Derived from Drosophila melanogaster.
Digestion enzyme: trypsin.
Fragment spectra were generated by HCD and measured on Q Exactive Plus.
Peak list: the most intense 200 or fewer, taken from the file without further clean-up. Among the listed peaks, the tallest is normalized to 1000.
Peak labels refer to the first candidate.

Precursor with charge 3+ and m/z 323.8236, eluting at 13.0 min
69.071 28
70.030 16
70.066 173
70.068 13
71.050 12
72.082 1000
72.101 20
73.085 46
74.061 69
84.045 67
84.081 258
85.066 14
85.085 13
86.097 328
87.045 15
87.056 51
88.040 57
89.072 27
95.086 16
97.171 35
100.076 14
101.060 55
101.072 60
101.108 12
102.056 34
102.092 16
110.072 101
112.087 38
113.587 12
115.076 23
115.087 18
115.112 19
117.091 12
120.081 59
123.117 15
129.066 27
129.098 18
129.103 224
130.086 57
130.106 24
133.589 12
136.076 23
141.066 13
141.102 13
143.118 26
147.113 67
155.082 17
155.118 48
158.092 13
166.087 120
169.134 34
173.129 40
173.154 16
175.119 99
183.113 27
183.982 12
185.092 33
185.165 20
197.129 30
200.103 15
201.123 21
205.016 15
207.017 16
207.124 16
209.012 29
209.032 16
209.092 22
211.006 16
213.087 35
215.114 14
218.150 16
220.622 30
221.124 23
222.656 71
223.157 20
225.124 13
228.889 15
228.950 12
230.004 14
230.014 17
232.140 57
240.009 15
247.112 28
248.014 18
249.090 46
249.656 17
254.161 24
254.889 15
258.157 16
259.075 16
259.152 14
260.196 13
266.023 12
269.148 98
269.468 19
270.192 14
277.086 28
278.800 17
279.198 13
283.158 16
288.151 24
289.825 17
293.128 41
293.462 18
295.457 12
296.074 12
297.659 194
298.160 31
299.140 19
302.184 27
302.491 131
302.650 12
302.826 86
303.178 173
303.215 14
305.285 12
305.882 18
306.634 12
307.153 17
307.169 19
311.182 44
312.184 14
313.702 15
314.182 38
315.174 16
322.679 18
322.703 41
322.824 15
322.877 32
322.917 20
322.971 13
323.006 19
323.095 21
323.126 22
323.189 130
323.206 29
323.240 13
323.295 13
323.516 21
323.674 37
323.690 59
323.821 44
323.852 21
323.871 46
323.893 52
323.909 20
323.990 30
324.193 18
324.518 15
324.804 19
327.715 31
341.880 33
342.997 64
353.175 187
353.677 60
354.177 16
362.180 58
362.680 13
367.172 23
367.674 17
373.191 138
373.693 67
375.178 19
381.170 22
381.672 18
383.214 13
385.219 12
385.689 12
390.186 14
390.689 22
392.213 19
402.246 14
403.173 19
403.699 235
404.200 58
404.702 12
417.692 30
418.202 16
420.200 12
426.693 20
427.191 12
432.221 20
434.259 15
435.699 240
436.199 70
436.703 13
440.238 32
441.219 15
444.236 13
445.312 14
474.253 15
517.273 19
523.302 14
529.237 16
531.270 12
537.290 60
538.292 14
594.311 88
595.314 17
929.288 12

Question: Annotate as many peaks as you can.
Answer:
m/z 175.119: y1
m/z 232.140: y2
m/z 303.178: y3
m/z 440.238: y4
m/z 220.622: y4^2+
m/z 537.290: y5
m/z 269.148: y5^2+
m/z 594.311: y6
m/z 297.659: y6^2+
m/z 362.180: y7^2+
m/z 435.699: y8^2+
m/z 247.112: b2
m/z 158.092: y1-NH3
m/z 215.114: y2-NH3
m/z 353.175: y7-H2O^2+
m/z 403.699: y8-CH4SO^2+
m/z 426.693: y8-H2O^2+
m/z 183.113: b2-CH4SO
m/z 302.491: parent-CH4SO^3+
m/z 323.821: parent^3+
m/z 101.072: AG-CO internal
m/z 129.066: AG internal
m/z 155.082: GP internal
m/z 249.090: M(ox)E-CO internal
m/z 259.075: M(ox)E-H2O internal
m/z 277.086: M(ox)E internal
m/z 70.066: imm. P
m/z 72.082: imm. V
m/z 84.045: imm. E-H2O
m/z 102.056: imm. E
m/z 110.072: imm. H
m/z 112.087: imm. R-NH3
m/z 73.085: imm. V isotope
m/z 298.160: y6^2+ isotope
m/z 302.826: parent-CH4SO^3+ isotope
m/z 353.677: y7-H2O^2+ isotope
m/z 354.177: y7-H2O^2+ 2nd isotope
m/z 362.680: y7^2+ isotope
m/z 404.200: y8-CH4SO^2+ isotope
m/z 404.702: y8-CH4SO^2+ 2nd isotope
m/z 427.191: y8-H2O^2+ isotope
m/z 436.199: y8^2+ isotope
m/z 436.703: y8^2+ 2nd isotope
m/z 538.292: y5 isotope
m/z 595.314: y6 isotope

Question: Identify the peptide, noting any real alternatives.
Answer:
1. VM(ox)EGPHAGR, 99%

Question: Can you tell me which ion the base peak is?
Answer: Identity of m/z 72.082: imm. V - the immonium ion of valine.

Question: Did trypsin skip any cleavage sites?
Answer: Zero missed sites.